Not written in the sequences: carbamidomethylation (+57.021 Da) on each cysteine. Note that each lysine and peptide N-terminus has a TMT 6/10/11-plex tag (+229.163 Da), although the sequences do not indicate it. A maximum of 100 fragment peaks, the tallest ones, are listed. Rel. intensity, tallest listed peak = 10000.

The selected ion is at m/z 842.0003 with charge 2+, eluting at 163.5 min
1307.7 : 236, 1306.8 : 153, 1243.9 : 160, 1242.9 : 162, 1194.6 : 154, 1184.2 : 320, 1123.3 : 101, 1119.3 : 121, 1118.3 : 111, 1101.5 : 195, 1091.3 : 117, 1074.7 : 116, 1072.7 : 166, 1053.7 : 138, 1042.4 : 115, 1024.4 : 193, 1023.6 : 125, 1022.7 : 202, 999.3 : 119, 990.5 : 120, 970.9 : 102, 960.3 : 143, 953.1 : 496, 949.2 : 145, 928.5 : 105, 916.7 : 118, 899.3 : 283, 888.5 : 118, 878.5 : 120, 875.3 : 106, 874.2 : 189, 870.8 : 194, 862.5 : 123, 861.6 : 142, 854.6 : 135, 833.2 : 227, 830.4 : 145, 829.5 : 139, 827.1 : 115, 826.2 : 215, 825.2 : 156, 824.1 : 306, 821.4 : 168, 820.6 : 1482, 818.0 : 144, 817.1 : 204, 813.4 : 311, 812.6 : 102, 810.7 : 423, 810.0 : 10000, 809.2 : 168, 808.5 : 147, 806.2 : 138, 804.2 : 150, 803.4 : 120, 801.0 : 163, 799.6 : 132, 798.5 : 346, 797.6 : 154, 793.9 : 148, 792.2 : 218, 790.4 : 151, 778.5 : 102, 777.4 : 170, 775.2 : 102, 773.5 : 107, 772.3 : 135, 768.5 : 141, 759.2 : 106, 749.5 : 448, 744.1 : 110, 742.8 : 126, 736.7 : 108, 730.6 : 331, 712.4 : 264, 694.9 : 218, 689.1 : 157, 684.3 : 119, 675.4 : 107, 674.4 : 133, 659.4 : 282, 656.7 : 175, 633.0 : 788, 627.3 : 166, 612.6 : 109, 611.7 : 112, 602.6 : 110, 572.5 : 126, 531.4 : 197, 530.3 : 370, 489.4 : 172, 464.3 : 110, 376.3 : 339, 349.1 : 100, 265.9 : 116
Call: FSM[Oxidation]GSVVAGLLK - strong
PTMs: oxidation on M3
Error: +1.1 ppm
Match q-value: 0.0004
Species: Homo sapiens
Measured neutral mass: 1681.986 Da
Fragment assignments: 376.3 = y1, 659.4 = y4, 730.6 = y5, 1307.7 = b11, 833.2 = precursor-H2O++

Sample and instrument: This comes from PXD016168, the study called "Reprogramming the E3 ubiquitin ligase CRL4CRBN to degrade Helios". Sampled organism(s): Homo sapiens. The sample: run type: fraction series; strain: Jurkat; material: cells; health: T-cell acute lymphoblastic leukemia cell line; time: 4 hours; tmt channels: vehicle (DMSO) x3, ALV1 1 µM, ALV2 1 µM; fraction: 2. Proteins were proteolysed with trypsin. Instrument: Orbitrap Fusion Lumos; fragmentation: CID. Fragments were measured at unit resolution, so match them within 0.5 m/z.